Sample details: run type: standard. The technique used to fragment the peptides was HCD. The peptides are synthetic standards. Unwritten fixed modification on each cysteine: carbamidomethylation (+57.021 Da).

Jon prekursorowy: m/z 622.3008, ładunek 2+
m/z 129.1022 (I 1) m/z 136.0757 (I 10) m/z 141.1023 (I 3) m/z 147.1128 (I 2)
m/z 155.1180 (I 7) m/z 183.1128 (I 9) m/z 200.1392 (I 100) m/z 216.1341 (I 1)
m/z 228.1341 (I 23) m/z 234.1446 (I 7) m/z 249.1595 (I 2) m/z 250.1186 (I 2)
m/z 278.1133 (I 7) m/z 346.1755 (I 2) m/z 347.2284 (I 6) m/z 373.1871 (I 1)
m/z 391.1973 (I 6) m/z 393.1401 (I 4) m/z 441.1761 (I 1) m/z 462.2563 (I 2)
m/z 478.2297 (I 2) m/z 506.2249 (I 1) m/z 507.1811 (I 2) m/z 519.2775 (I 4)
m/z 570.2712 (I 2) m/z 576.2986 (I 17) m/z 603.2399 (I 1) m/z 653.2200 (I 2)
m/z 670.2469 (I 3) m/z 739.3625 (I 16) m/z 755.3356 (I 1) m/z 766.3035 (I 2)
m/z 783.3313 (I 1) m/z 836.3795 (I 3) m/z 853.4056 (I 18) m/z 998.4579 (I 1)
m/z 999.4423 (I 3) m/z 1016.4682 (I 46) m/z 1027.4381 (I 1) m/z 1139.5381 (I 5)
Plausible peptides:
1. NIYNYGGDISK (99%)
Modifications: none | Chemical formula: C55H82N14O19 | Monoisotopic mass: 1242.5881 Da | Precursor mass error: -0.8 ppm | Intensity explained: 86% | Order not fixed by the main ion series: N1-I2
Interpreted peaks: {"y1-H2O": 129.1022, "imm(Y)": 136.0757, "y1": 147.1128, "a2": 200.1392, "y2-H2O": 216.1341, "b2": 228.1341, "y2": 234.1446, "internal YN-CO": 250.1186, "internal YN": 278.1133, "y3": 347.2284, "b3-H2O": 373.1871, "b3": 391.1973, "internal YGGD": 393.1401, "internal YNY": 441.1761, "y4": 462.2563, "y5": 519.2775, "y6": 576.2986, "y7": 739.3625, "y8-NH3": 836.3795, "y8": 853.4056, "y9-H2O": 998.4579, "y9-NH3": 999.4423, "y9": 1016.4682}